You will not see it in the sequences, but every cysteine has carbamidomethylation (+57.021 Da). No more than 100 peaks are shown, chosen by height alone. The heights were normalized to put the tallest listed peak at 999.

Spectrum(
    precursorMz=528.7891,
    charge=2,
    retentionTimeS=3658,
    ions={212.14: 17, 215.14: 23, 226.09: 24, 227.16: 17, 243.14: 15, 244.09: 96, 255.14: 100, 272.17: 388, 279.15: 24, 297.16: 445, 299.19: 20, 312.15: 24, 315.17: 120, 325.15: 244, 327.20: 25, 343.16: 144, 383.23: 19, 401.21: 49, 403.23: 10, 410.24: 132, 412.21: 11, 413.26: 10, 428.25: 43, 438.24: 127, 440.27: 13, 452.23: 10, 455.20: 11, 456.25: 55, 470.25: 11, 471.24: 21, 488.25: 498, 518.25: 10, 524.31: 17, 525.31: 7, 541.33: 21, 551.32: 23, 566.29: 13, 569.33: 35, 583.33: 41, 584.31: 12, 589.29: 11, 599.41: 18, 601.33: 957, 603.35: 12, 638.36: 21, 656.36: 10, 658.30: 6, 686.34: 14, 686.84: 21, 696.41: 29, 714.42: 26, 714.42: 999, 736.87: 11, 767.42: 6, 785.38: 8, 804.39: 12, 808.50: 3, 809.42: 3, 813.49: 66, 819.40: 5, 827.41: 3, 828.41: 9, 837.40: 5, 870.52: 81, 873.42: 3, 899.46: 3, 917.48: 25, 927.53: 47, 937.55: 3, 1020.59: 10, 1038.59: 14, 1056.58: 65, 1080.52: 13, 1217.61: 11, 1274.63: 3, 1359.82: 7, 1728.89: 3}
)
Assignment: EGGVILSEPR (99%)
Modified residues: none | Chemical formula: C45H77N13O16 | Monoisotopic mass: 1055.5611 Da | Mass error: +2.4 ppm | Backbone bonds with an ion: 8 of 9 | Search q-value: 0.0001 | Measured neutral mass: 1055.564 Da
Assigned peaks:
- b3-H2O, 226.09
- b3, 244.09
- y2-NH3, 255.14
- y2, 272.17
- a4, 315.17
- b4-H2O, 325.15
- internal-GGVI, 327.20
- b4, 343.16
- y3, 401.21
- a5, 428.25
- b5-H2O, 438.24
- b5, 456.25
- y4, 488.25
- a6, 541.33
- b6-H2O, 551.32
- b6, 569.33
- y5-H2O, 583.33
- y5-NH3, 584.31
- y5, 601.33
- b7-H2O, 638.36
- b7, 656.36
- y6-H2O, 696.41
- y6, 714.42
- y7, 813.49
- y8, 870.52
- y9, 927.53

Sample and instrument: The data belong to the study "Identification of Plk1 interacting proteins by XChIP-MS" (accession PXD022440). Species: Xenopus laevis. The peptides come from proteins digested with trypsin. The spectra were recorded on TripleTOF 4600.